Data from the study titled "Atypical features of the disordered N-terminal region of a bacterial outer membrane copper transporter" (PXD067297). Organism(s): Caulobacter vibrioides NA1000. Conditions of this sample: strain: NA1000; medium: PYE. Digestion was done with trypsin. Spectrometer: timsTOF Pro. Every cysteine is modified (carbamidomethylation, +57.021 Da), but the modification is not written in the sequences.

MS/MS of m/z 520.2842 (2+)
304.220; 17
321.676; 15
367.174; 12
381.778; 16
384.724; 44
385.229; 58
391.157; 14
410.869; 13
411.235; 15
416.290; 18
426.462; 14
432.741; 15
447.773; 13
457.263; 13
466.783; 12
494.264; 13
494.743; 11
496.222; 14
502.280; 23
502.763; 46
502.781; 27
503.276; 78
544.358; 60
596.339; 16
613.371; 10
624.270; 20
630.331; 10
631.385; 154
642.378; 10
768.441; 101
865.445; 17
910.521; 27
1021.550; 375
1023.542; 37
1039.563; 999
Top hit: EAAHSQLKR (prob. 0.99)
Mods: none
Theoretical neutral mass: 1038.5570 Da
Precursor error: -3.1 ppm
Intensity explained: 63%
Source protein: Amino acid permease (CCNA_01242, A0A0H3C7N3)
Protein's organism: Caulobacter vibrioides
Residues whose order the peaks leave open: L7-K8
Fragment annotation:
304.220; 17 (unknown)
321.676; 15 (unknown)
367.174; 12 (unknown)
381.778; 16 (unknown)
384.724; 44 (y6++)
385.229; 58 (unknown)
391.157; 14 (unknown)
410.869; 13 (unknown)
411.235; 15 (y7-H2O++)
416.290; 18 (y3)
426.462; 14 (unknown)
432.741; 15 (unknown)
447.773; 13 (unknown)
457.263; 13 (unknown)
466.783; 12 (unknown)
494.264; 13 (unknown)
494.743; 11 (unknown)
496.222; 14 (b5)
502.280; 23 (unknown)
502.763; 46 (unknown)
502.781; 27 (unknown)
503.276; 78 (unknown)
544.358; 60 (y4)
596.339; 16 (unknown)
613.371; 10 (y5-H2O)
624.270; 20 (b6)
630.331; 10 (unknown)
631.385; 154 (y5)
642.378; 10 (unknown)
768.441; 101 (y6)
865.445; 17 (b8)
910.521; 27 (y8)
1021.550; 375 (unknown)
1023.542; 37 (unknown)
1039.563; 999 (precursor)